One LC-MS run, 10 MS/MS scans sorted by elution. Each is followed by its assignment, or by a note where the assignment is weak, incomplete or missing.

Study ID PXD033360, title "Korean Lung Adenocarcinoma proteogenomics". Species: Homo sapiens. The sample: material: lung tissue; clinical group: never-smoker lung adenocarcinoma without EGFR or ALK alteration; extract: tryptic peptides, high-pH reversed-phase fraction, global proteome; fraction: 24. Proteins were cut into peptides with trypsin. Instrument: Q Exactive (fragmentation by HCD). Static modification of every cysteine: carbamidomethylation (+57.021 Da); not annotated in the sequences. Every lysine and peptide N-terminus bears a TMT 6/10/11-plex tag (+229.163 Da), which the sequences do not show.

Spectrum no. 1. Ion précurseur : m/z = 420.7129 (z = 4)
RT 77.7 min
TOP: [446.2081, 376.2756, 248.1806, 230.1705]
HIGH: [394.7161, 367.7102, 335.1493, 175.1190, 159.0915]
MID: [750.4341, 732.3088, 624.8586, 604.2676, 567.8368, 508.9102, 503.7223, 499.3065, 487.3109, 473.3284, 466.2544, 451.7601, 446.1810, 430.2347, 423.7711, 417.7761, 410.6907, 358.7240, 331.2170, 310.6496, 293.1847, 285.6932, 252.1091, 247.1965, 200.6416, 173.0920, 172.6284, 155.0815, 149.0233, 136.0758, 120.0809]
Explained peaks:
159.0915	imm. W
175.1190	y1
230.1705	tag ion
310.6496	y4^2+
335.1493	y2
394.7161	b4^2+
410.6907	y6^2+
430.2347	b5^2+
446.1810	y3-18
446.2081	y7^2+
503.7223	y8^2+
732.3088	y5-17
Suggested sequence: RTWDAAERECR at M+1
Est. probability: 99%
Theoretical neutral mass: 1677.8208 Da | Intensity explained: 42% | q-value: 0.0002 | From protein: Versican core protein (VCAN, P13611) | Precursor neutral mass: 1678.822 Da (M+1 peak) | Order taken from the database: R1-W3, A6-E7, R8-E9

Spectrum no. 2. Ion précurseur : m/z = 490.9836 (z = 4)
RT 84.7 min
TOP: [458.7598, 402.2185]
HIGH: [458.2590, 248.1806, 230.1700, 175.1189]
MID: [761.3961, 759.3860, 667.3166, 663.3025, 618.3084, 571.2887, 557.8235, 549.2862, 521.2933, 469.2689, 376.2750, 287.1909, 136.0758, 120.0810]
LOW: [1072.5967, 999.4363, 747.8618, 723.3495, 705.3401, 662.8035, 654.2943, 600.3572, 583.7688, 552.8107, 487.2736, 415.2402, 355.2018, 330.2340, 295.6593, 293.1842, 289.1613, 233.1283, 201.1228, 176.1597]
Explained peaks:
120.0810	imm. F
136.0758	imm. Y
175.1189	y1
230.1700	tag ion
287.1909	b1
289.1613	y2
402.2185	b2
521.2933	a3
549.2862	b3
583.7688	y9^2+
618.3084	b4-18
654.2943	y11-17^2+
662.8035	y11^2+
663.3025	y11^2+ M+1
667.3166	y5
705.3401	b5-18
723.3495	b5
Suggested sequence: GDFSSANNRDNTYNR at M+1
Est. probability: 99%
Theoretical neutral mass: 1958.9034 Da | Intensity explained: 46% | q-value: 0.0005 | From protein: Fibrinogen alpha chain (FGA, P02671) | Precursor neutral mass: 1959.905 Da (M+1 peak) | Order taken from the database: N7-D10, N11-Y13

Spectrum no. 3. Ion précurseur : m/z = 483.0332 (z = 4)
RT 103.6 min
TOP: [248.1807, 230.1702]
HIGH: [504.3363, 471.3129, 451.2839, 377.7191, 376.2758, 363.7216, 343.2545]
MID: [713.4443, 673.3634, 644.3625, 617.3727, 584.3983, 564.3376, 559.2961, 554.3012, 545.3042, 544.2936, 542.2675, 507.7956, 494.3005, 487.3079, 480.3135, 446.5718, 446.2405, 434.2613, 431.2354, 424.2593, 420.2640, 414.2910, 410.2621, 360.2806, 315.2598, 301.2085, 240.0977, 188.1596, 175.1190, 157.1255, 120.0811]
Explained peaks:
120.0811	imm. F
175.1190	y1
230.1702	tag ion
315.2598	a1
343.2545	b1
377.7191	b4^2+
431.2354	y3
434.2613	b5^2+
480.3135	b2
507.7956	b6^2+
542.2675	y4-17
559.2961	y4
564.3376	b7^2+
617.3727	b3
Suggested sequence: LHHHLFLAGLQQQR at M+2
Est. probability: 99%
Theoretical neutral mass: 1926.0903 Da | Intensity explained: 42% | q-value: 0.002 | From protein: Histone deacetylase 7 (HDAC7, Q8WUI4) | Precursor neutral mass: 1928.104 Da (M+2 peak) | Order taken from the database: A8-L10

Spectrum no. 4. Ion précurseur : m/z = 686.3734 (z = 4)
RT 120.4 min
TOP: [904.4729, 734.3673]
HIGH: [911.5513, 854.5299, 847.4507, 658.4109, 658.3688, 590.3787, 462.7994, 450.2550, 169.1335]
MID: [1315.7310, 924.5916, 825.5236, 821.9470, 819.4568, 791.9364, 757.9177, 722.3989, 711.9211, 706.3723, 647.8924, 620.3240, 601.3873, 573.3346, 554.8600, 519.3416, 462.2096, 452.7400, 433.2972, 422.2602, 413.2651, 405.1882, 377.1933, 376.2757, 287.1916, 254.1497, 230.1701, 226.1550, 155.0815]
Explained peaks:
155.0815	GP internal
230.1701	tag ion
254.1497	GPV internal
287.1916	b1
376.2757	y1
405.1882	P[Oxidation]GPH internal
422.2602	a2
433.2972	y2
450.2550	b2
462.2096	P[Oxidation]GPHG internal
573.3346	y10^2+
601.3873	y4
620.3240	b4
658.3688	y12^2+
658.4109	y5
706.3723	a5
722.3989	y14^2+
734.3673	b5
757.9177	y15^2+
819.4568	a6
821.9470	y17^2+
847.4507	b6
854.5299	y7
904.4729	b7
911.5513	y8
1315.7310	y12
Suggested sequence: GYP[Oxidation]GNIGPVGAAGAP[Oxidation]GPHGPVGPAGK
Est. probability: 75%
Precursor neutral mass: 2741.464 Da

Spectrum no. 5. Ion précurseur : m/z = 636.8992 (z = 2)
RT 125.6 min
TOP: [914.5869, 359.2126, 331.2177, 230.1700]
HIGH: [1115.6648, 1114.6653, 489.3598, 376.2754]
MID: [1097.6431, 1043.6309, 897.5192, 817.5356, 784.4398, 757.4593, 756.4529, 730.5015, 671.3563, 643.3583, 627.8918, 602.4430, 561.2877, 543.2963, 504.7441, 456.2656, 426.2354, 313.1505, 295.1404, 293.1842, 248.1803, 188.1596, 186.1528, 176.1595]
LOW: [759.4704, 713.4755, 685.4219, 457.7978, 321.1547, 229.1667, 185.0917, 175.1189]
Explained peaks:
185.0917	PS internal
230.1700	tag ion
295.1404	PSQ-18 internal
313.1505	PSQ internal
331.2177	a1
359.2126	b1
376.2754	y1
426.2354	PSQL internal
456.2656	b2
457.7978	y6^2+
489.3598	y2
543.2963	b3
602.4430	y3
627.8918	precursor-18^2+
643.3583	a4
671.3563	b4
713.4755	y4-17
730.5015	y4
784.4398	b5
817.5356	y5
897.5192	b6
914.5869	y6
Suggested sequence: EPSQLLK
Est. probability: 99%
Theoretical neutral mass: 1271.7855 Da | Precursor error: -1.3 ppm | Intensity explained: 76% | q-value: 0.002 | Precursor neutral mass: 1271.784 Da | Order taken from the database: none

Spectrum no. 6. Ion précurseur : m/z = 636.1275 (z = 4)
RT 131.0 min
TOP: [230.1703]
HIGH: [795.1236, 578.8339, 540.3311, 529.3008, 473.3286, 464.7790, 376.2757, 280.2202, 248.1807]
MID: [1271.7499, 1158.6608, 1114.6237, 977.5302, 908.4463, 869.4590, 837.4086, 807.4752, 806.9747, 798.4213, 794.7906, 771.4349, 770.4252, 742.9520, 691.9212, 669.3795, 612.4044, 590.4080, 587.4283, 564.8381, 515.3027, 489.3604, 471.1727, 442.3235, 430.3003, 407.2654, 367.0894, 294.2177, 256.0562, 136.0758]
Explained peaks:
230.1703	tag ion
294.2177	b1^2+
376.2757	y1
407.2654	b3^2+
464.7790	b4^2+
471.1727	PEDE internal
473.3286	y2
529.3008	b5^2+
578.8339	b6^2+
587.4283	b1
612.4044	y3-17
691.9212	b8^2+
806.9747	y11^2+
807.4752	y11^2+ M+1
977.5302	y14^2+
1158.6608	y7
1271.7499	y8
Suggested sequence: KPEDEVLICIQQRPK at M+1
Est. probability: 99%
Theoretical neutral mass: 2539.4765 Da | Intensity explained: 57% | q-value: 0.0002 | From protein: Calpain-5 (CAPN5, O15484) | Precursor neutral mass: 2540.481 Da (M+1 peak) | Order taken from the database: P2-E3, C9-R13

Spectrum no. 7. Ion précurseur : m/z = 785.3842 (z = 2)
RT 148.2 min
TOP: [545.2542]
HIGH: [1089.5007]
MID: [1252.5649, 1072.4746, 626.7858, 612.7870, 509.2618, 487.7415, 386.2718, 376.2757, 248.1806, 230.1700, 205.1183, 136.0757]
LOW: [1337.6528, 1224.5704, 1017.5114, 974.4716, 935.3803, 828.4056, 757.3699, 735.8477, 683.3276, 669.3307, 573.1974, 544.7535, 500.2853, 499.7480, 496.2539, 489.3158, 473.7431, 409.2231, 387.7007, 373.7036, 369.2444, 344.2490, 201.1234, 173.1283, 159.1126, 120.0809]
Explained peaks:
136.0757	imm. Y
173.1283	LS-28 internal
201.1234	LS internal
205.1183	y2
230.1700	tag ion
386.2718	b1
487.7415	b6^2+
489.3158	a2
500.2853	b2-17
545.2542	b7^2+
573.1974	PCAED internal
626.7858	b8^2+
683.3276	b9^2+
757.3699	b4-17
828.4056	b5-17
974.4716	b6
1072.4746	b7-17
1089.5007	b7
1224.5704	a8
1252.5649	b8
Suggested sequence: RMPCAEDYLSV
Est. probability: 99%
Theoretical neutral mass: 1568.7530 Da | Precursor error: +0.5 ppm | Intensity explained: 74% | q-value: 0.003 | From protein: Albumin (ALB, P02768) | Precursor neutral mass: 1568.754 Da | Order taken from the database: M2-E6, S10-V11

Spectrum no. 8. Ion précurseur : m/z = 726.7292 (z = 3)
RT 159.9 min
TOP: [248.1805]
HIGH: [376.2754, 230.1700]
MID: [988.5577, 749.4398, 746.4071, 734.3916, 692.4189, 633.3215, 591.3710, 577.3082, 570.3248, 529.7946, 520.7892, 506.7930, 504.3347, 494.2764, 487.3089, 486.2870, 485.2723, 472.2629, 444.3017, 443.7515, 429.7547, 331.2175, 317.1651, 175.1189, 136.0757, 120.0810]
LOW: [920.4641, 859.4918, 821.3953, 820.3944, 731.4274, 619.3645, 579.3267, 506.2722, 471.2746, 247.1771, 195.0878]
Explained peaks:
120.0810	imm. F
175.1189	y1
230.1700	tag ion
486.2870	b2
506.2722	y4
577.3082	y5
633.3215	b3
746.4071	b4
820.3944	y7
821.3953	y7 M+1
859.4918	b5
Suggested sequence: QQM[Oxidation]ILQIGVVNEAPFSR at M+3
Est. probability: 60%
Lower-ranked matches: QQM[Oxidation]ILQIGVVN[Deamidated]EAPFSR at M+2, 20%
Either deamidation, or the instrument picked a heavier isotope.
Precursor neutral mass: 2177.166 Da (M+3 peak)

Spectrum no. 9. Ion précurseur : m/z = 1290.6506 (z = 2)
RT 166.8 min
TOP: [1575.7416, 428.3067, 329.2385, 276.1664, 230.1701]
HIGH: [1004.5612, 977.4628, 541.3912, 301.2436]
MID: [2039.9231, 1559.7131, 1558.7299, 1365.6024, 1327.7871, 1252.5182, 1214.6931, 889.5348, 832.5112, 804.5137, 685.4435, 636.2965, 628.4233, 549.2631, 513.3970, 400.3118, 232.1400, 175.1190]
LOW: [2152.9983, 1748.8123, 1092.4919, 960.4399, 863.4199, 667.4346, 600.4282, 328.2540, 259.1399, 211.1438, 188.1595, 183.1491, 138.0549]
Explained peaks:
175.1190	y1
183.1491	PL-28 internal
211.1438	PL internal
230.1701	tag ion
259.1399	y2-17
276.1664	y2
301.2436	a1
329.2385	b1
400.3118	a2
428.3067	b2
513.3970	a3
541.3912	b3
549.2631	y5
600.4282	a4
628.4233	b4
636.2965	y6
667.4346	b5-18
685.4435	b5
804.5137	a6
832.5112	b6
863.4199	y8
889.5348	b7
960.4399	y9-17
977.4628	y9
1004.5612	b8
1092.4919	y10
1214.6931	b10
1252.5182	y11
1327.7871	b11
1365.6024	y12
1575.7416	y14
Suggested sequence: VVISGFGDPLICDNQVSTGDTR at M+1
Est. probability: 99%
Theoretical neutral mass: 2578.2900 Da | Intensity explained: 94% | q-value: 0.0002 | From protein: Agrin (AGRN, O00468) | Precursor neutral mass: 2579.287 Da (M+1 peak) | Order taken from the database: P9-L10, Q15-V16, T18-D20

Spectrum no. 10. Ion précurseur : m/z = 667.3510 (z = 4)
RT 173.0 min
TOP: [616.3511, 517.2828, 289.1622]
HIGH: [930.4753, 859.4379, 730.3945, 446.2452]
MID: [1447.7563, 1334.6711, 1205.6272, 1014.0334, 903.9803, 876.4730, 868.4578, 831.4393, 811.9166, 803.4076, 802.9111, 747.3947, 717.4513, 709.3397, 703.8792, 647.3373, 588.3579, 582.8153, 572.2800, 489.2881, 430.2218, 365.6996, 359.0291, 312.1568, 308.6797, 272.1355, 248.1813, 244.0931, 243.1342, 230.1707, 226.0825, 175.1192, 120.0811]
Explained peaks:
175.1192	y1
226.0825	NE-18 internal
230.1707	tag ion
243.1342	LE internal
244.0931	NE internal
272.1355	y2-17
289.1622	y2
446.2452	b2
489.2881	a3
517.2828	b3
572.2800	y5
582.8153	y10^2+
588.3579	a4
616.3511	b4
647.3373	y11^2+
703.8792	y12^2+
709.3397	y6
730.3945	b5
747.3947	y13^2+
802.9111	y14-18^2+
803.4076	y14-17^2+
811.9166	y14^2+
831.4393	a6
859.4379	b6
868.4578	y15^2+
903.9803	y16^2+
930.4753	b7
Suggested sequence: TDAVNEALESLESVLRHPADNR at M+1
Est. probability: 99%
Theoretical neutral mass: 2664.3670 Da | Intensity explained: 86% | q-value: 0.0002 | From protein: Utrophin (UTRN, P46939) | Precursor neutral mass: 2665.375 Da (M+1 peak) | Order taken from the database: T1-D2, S13-R16, P18-D20